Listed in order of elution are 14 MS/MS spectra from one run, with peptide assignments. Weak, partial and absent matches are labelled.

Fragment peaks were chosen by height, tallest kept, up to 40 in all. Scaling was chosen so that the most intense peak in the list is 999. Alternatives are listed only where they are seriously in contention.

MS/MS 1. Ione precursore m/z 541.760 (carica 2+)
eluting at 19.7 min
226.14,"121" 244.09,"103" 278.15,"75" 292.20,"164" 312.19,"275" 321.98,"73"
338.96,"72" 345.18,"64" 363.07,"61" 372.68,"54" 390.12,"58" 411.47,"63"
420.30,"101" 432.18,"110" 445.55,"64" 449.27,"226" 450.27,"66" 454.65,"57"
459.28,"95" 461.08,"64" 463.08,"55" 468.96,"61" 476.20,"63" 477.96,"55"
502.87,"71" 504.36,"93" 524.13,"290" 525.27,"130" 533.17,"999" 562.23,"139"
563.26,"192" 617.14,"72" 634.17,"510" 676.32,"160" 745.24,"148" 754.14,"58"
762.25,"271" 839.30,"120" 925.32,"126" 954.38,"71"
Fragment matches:
mz,ion
312.19,y2
449.27,y3
562.23,y4
676.32,y5
839.30,y6
420.30,y6(2+)
954.38,y7
477.96,y7(2+)
244.09,b2
634.17,b5
432.18,y3-NH3
226.14,b2-H2O
390.12,b3-NH3
617.14,b5-NH3
754.14,b6-NH3
533.17,precursor-H2O(2+)
450.27,y3+i
Proposed peptides:
  QDYNLHHR | almost certain

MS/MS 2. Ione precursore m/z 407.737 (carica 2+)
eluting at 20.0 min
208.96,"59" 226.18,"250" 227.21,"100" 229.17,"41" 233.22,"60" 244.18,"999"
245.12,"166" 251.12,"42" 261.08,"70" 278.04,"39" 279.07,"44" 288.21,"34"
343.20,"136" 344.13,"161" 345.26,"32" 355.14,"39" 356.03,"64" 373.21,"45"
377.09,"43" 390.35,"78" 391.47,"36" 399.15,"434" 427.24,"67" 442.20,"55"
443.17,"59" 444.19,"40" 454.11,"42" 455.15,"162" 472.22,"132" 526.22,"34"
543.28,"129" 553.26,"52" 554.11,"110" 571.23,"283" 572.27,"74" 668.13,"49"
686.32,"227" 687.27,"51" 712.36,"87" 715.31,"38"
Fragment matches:
mz,ion
343.20,y3
442.20,y4
686.32,y6
344.13,y6(2+)
373.21,b3
472.22,b4
355.14,b3-H2O
356.03,b3-NH3
454.11,b4-H2O
455.15,b4-NH3
543.28,a5
226.18,y2-H2O or b2-H2O
244.18,y2 or b2
571.23,b5 or y5
399.15,precursor-H2O(2+)
687.27,y6+i
Proposed peptides:
  KDEVVPK | almost certain

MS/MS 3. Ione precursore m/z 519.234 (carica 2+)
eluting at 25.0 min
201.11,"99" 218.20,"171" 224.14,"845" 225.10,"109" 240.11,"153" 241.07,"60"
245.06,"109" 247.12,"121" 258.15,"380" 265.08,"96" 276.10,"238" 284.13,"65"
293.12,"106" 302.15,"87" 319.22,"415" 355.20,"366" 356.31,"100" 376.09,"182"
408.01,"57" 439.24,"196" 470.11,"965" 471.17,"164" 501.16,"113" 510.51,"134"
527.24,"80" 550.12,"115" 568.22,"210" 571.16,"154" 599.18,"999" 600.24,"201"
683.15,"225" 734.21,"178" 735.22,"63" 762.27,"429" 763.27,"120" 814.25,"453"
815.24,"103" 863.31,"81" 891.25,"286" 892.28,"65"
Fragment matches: none made
Proposed peptides: unidentified

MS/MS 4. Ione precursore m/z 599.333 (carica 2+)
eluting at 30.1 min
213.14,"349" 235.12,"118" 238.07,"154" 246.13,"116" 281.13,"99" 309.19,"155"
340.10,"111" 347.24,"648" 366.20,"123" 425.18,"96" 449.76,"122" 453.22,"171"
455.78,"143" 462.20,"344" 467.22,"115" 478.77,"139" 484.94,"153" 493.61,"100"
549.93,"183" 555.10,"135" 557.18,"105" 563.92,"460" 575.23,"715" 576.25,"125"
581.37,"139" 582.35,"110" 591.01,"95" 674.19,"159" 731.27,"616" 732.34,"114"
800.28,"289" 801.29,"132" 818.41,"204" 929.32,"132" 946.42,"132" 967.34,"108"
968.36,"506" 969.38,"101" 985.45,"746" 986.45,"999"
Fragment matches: none made
Proposed peptides: no confident match

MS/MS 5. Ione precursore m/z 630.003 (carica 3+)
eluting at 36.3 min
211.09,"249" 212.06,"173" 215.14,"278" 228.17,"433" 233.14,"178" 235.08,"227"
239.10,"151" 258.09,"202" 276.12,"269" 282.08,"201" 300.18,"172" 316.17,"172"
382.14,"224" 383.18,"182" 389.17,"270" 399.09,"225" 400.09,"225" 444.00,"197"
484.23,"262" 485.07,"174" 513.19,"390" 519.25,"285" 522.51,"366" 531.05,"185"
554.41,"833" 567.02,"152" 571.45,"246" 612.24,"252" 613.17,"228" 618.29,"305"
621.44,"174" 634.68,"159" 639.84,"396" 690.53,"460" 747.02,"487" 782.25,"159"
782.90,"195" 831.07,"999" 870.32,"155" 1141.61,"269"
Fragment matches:
mz,ion
276.12,y2
519.25,y5
618.29,y6
639.84,y12(2+)
690.53,y13(2+)
747.02,y14(2+)
782.90,y15(2+)
831.07,y16(2+)
554.41,y16(3+)
228.17,b2
258.09,y2-H2O
211.09,b2-NH3
571.45,y11(2+) or b11(2+)
1141.61,b11 or y11
Proposed peptides:
  INPAITHGLSHEVGSVEK | almost certain

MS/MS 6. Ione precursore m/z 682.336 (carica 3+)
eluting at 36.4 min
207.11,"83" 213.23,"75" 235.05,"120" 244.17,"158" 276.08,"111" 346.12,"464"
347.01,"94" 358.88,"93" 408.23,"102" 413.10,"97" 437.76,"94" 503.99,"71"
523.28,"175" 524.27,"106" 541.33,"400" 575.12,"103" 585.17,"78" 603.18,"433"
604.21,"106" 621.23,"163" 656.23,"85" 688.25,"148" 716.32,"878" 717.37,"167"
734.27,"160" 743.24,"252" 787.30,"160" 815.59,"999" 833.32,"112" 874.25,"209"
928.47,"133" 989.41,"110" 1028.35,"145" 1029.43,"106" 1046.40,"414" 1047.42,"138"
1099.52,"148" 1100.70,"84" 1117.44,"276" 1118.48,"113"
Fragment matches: none made
Proposed peptides: no peptide assigned

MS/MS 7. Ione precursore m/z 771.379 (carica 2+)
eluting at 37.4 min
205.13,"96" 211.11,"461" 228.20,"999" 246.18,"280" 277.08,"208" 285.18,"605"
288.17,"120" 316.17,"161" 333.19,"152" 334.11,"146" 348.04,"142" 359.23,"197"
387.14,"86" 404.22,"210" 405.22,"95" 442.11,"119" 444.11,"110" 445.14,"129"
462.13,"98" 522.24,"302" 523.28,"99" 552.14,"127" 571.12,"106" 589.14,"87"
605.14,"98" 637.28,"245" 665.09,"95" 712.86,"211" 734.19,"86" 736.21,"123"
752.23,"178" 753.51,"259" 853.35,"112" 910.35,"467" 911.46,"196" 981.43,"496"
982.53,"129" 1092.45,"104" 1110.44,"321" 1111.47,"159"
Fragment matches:
mz,ion
246.18,y2
359.23,y3
522.24,y4
637.28,y5
752.23,y6
853.35,y7
910.35,y8
981.43,y9
1110.44,y10
285.18,b3
1092.45,y10-H2O
211.11,b2-NH3
404.22,a4
228.20,b2 or y2-H2O
523.28,y4+i
911.46,y8+i
982.53,y9+i
1111.47,y10+i
Proposed peptides:
  VQGFEAGTDDYIVK | almost certain

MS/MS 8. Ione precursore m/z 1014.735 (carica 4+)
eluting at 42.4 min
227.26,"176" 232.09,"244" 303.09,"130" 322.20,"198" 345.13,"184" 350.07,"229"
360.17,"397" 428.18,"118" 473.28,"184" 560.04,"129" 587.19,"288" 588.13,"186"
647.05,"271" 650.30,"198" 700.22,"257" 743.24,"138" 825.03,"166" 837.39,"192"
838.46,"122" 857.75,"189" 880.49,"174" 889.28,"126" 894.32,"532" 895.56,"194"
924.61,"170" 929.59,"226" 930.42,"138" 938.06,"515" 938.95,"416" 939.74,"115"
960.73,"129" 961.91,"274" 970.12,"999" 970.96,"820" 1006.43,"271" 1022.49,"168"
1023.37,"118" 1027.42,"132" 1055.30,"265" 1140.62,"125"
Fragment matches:
mz,ion
232.09,y2
303.09,y3
360.17,y4
473.28,y5
587.19,y6
700.22,y7
837.39,y8
894.32,y9
970.12,y19(2+)
647.05,y19(3+)
1055.30,y21(2+)
350.07,b2
924.61,b16(2+)
322.20,a2
838.46,y8+i
Proposed peptides:
  YWNQYPHQTLTASGEAVGLPEGQM(ox)GNSEVGHLNIGAGR picked at isotope +1 | about even
  YWNQYPHQTLTASGEAVGLPEGQM(ox)GN(deam)SEVGHLNIGAGR | less likely
  YWN(deam)QYPHQTLTASGEAVGLPEGQM(ox)GNSEVGHLNIGAGR | less likely
  YWNQYPHQTLTASGEAVGLPEGQ(deam)M(ox)GNSEVGHLNIGAGR | less likely

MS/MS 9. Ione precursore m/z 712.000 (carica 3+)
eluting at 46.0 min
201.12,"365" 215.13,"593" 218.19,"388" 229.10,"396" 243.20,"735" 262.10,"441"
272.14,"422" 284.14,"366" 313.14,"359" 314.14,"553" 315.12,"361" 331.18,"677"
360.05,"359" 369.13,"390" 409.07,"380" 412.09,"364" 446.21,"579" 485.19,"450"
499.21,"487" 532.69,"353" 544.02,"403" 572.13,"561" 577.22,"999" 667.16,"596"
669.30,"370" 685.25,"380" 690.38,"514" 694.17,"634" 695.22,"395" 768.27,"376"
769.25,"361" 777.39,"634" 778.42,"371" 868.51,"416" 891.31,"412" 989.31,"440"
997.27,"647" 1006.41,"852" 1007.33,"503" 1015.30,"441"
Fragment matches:
mz,ion
218.19,y2
331.18,y3
446.21,y4
577.22,y5
690.38,y6
777.39,y7
891.31,y8
1006.41,y9
572.13,b5
685.25,b6
1015.30,b10
313.14,y3-H2O
778.42,y7+i
1007.33,y9+i
Proposed peptides:
  MDSHTIN(deam)GGTIDNSIMDLAK | highly likely

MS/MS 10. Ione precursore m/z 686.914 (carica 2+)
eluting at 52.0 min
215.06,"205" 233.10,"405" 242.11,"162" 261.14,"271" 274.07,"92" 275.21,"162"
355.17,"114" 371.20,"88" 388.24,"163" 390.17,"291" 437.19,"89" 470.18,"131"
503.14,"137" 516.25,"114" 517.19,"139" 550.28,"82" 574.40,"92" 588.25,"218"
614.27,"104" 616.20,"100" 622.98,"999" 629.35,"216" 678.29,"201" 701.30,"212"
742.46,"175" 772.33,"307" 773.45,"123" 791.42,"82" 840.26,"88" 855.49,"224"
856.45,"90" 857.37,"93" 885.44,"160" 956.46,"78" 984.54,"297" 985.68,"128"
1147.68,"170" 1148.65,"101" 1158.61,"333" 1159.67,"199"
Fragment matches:
mz,ion
275.21,y2
388.24,y3
516.25,y4
629.35,y5
742.46,y6
855.49,y7
984.54,y8
1147.68,y9
574.40,y9(2+)
622.98,y10(2+)
857.37,b8
371.20,y3-NH3 or b4-H2O
856.45,y7+i
985.68,y8+i
1148.65,y9+i
Proposed peptides:
  GAPYELLLQIKK | almost certain

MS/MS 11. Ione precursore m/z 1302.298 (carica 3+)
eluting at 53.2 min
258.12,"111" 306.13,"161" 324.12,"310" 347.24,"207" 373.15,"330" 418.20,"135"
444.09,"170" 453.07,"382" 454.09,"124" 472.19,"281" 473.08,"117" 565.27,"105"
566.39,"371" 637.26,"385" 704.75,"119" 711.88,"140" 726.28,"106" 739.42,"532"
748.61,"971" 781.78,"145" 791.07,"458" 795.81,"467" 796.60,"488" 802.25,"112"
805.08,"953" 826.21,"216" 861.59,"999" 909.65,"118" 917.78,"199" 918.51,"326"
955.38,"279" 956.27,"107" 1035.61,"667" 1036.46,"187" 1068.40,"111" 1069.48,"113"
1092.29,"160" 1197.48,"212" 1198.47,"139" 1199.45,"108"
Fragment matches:
mz,ion
347.24,y3
418.20,y4
565.27,y5
826.21,y7
955.38,y8
1068.40,y9
1197.48,y10
1035.61,y18(2+)
1092.29,y19(2+)
324.12,b3
453.07,b4
566.39,b5
637.26,b6
704.75,b13(2+)
748.61,b14(2+)
805.08,b15(2+)
861.59,b16(2+)
917.78,b17(2+)
306.13,b3-H2O
454.09,b4+i
956.27,y8+i
1198.47,y10+i
Proposed peptides:
  SVHELAGTLDRNDSIILPC(cam)DVTNDAEIETC(cam)FASIK picked at isotope +1 | highly likely
  SVHELAGTLDRNDSIILPC(cam)DVTN(deam)DAEIETC(cam)FASIK | less likely
A deamidated peptide is hard to tell from a heavier isotope of the unmodified one.

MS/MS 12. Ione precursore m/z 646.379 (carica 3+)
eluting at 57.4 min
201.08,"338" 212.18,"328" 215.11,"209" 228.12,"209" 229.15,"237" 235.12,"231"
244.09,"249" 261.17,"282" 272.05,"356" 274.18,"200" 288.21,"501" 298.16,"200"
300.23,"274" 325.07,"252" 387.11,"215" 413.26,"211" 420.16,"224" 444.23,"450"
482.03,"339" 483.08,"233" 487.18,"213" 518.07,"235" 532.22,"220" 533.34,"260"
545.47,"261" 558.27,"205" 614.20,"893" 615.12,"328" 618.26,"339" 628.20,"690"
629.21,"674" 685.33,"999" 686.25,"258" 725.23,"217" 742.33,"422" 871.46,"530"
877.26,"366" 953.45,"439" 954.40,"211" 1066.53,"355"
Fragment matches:
mz,ion
274.18,y2
387.11,y3
444.23,y4
614.20,y6
685.33,y7
871.46,y8
300.23,b2
413.26,b3
742.33,b6
420.16,b7(2+)
953.45,b8
1066.53,b9
272.05,a2 or b4(2+)
615.12,y6+i
686.25,y7+i
954.40,b8+i
Proposed peptides:
  TK(but)LEISPNLWAGIGLVR | more likely than not

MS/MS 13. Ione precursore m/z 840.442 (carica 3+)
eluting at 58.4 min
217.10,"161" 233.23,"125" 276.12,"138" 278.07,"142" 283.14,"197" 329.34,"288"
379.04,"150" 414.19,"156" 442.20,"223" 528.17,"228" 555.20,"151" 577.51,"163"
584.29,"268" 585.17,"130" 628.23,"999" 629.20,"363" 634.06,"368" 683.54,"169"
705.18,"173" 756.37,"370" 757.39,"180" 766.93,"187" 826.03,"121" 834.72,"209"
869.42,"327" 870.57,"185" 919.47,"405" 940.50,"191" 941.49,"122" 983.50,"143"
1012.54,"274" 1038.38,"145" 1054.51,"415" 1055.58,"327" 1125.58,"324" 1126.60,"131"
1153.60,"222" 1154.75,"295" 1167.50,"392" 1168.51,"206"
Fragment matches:
mz,ion
628.23,y5
756.37,y6
869.42,y7
940.50,y8
528.17,y9(2+)
919.47,y17(2+)
983.50,y18(2+)
705.18,y19(3+)
278.07,b3
1038.38,b10
1167.50,b11
584.29,b11(2+)
634.06,b12(2+)
683.54,b13(2+)
826.03,b16(2+)
834.72,precursor-H2O(3+)
629.20,y5+i
757.39,y6+i
870.57,y7+i
941.49,y8+i
1168.51,b11+i
Proposed peptides:
  GYGEFKGDLAEVVVN(deam)ALKPIQDR | more likely than not
  GYGEFKGDLAEVVVNALKPIQ(deam)DR | less likely
Positional isomers that this scan does not fully resolve.

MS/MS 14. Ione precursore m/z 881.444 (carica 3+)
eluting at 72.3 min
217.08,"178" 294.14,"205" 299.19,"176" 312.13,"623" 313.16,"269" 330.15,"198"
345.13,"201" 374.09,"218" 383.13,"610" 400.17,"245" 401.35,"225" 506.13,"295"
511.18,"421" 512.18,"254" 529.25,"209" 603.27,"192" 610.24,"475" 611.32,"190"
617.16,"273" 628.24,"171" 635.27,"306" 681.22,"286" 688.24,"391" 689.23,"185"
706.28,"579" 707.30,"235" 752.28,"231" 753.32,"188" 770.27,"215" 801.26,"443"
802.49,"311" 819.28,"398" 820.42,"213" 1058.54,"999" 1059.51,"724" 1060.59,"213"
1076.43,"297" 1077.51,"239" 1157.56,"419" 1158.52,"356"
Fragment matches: none made
Proposed peptides: no confident match

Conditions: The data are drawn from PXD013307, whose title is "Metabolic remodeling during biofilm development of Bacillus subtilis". The biological material was derived from Bacillus subtilis subsp. subtilis NCIB 3610 = ATCC 6051 = DSM 10. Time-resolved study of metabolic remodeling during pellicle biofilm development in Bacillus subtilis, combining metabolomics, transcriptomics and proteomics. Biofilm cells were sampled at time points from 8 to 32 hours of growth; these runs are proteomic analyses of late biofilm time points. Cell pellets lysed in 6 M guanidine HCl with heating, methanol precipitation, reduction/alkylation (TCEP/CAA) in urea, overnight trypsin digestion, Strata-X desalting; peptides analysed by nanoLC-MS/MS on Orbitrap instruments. Sample conditions: strain: NCIB 3610; material: pellicle biofilm cells; time: 32 h. Digestion was done with trypsin. Fragmented using HCD. Fragments were measured at unit resolution, so match them within 0.5 m/z.